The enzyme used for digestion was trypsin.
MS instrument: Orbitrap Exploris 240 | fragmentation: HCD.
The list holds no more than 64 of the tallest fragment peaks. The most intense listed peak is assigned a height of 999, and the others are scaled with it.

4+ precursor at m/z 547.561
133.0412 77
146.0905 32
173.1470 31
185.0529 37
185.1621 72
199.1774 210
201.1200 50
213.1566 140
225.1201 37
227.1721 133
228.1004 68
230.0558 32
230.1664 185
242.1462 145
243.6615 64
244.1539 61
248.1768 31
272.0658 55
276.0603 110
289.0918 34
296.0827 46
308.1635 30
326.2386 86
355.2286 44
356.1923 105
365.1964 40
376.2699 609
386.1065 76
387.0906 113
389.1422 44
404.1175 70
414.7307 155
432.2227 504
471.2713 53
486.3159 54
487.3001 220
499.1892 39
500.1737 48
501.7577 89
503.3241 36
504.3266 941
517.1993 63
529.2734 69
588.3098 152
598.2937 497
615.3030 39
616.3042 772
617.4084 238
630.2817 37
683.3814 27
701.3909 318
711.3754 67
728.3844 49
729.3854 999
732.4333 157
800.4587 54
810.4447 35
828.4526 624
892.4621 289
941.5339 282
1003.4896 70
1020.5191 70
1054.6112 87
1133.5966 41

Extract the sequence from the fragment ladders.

The precursor has m/z 547.561 and charge 4+, which gives a neutral mass of 2186.215 Da.

Beginning at water plus a proton (19.018), read the y ions from the C-terminus:
y1 376.2699: +357.2521 = K(+229.16)
y2 504.3266: +128.0567 = Q
y3 617.4084: +113.0818 = L/I
y4 732.4333: +115.0249 = D
y5 892.4621: +160.0288 = C(+57.02)
y6 1020.5191: +128.0570 = Q
y7 1133.5966: +113.0775 = L/I
Between the last y ion and the whole peptide (MH+): 1053.63 = an unassigned stretch

The b ions, taken from the N-terminus, build up from a proton (1.007):
b2 432.2227: +431.2154 = a gap that may be D + S, after taking off the terminal +229.16 (this step gives no order)
b3 529.2734: +97.0507 = P
b4 616.3042: +87.0308 = S
b5 729.3854: +113.0812 = L/I
b6 828.4526: +99.0672 = V
b7 941.5339: +113.0813 = L/I
b8 1054.6112: +113.0773 = L/I

Result: <gap 431.2154>PSLVLLLQC(+57.02)DLQK(+229.16), incomplete where a mass is shown. L stands for leucine or isoleucine, which have the same mass.

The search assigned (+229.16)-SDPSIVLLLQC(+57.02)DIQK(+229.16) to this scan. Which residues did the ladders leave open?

(+229.16)-SD accounts for the 431.2154 gap (calc. 431.222).
Peptide mass: 2186.239 Da (calculated).

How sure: near certain
Matched peaks:
y1	376.2699
y2	504.3266
y3	617.4084
y4	732.4333
y5	892.4621
y6	1020.5191
y7	1133.5966
b2	432.2227
b3	529.2734
b4	616.3042
b5	729.3854
b6	828.4526
b7	941.5339
b8	1054.6112
y2-H2O	486.3159
y2-NH3	487.3001
y2-NH3 2+	244.1539
y6-NH3	1003.4896
y6-H2O 2+	501.7577
b4-H2O	598.2937
b5-H2O	711.3754
b6-H2O	810.4447
a4	588.3098
a5	701.3909
a6	800.4587
internal-IV-CO	185.1621
internal-LL-CO	199.1774
internal-SI	201.1200
internal-IV	213.1566
internal-LL	227.1721
internal-LQ	242.1462
internal-C(+57.02)D	276.0603
internal-QC(+57.02)	289.0918
internal-IVL	326.2386
internal-LLQ	355.2286
internal-C(+57.02)DI	389.1422
internal-QC(+57.02)D	404.1175
internal-LQC(+57.02)D	517.1993
Imm-C(cam)	133.0412
cleaved tag	230.1664